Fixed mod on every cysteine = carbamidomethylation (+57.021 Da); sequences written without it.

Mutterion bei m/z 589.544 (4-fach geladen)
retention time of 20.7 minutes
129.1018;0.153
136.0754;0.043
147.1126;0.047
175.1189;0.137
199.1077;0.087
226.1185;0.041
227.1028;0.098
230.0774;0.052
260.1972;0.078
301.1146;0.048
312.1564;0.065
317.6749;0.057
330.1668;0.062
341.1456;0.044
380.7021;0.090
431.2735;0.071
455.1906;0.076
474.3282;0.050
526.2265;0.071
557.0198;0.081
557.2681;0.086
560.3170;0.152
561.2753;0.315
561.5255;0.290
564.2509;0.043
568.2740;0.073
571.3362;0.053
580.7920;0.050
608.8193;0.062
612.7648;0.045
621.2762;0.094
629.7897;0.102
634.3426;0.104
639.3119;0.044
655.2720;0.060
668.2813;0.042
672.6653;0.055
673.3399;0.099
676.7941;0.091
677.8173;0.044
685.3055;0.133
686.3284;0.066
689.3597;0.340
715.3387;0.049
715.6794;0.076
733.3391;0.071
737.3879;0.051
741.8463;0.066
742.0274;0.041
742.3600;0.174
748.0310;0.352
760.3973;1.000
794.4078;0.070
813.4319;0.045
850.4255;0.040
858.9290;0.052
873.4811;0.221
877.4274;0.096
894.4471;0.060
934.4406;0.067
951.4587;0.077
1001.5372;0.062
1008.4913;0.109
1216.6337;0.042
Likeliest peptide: IPENNAENKETNQIAEEQKR [99%]
Mods: none
Explained intensity: 67%
Backbone bonds with an ion: 16 of 19
Organism: Pisum sativum
Measured neutral mass: 2354.147 Da
Assignments: y1 = 175.1189, int. PE-CO = 199.1077, int. PE = 227.1028, int. PEN = 341.1456, y6++ = 380.7021, y3 = 431.2735, int. PENN = 455.1906, int. PENNA = 526.2265, y4 = 560.3170, y19++++ = 561.2753, y19++++ isotope = 561.5255, b5 = 568.2740, y10++ = 608.8193, b6 = 639.3119, int. PENNAE = 655.2720, y17+++ = 672.6653, y11++ = 673.3399, b12++ = 677.8173, y5 = 689.3597, y18+++ = 715.6794, b13-NH3++ = 733.3391, y12++ = 737.3879, b13++ = 741.8463, y19+++ = 748.0310, y6 = 760.3973, y13++ = 794.4078, y14-NH3++ = 850.4255, y14++ = 858.9290, y7 = 873.4811, y15++ = 894.4471, y8 = 1001.5372, y17++ = 1008.4913, y10 = 1216.6337

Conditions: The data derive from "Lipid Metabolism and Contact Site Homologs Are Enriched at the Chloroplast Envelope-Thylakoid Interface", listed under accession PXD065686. The analysed material came from Lathyrus oleraceus. Sample details: material: chloroplast membrane fraction; extract: sucrose gradient membrane fraction, in-gel tryptic digest. Digestion of the proteins employed trypsin. Data were collected on Orbitrap Eclipse.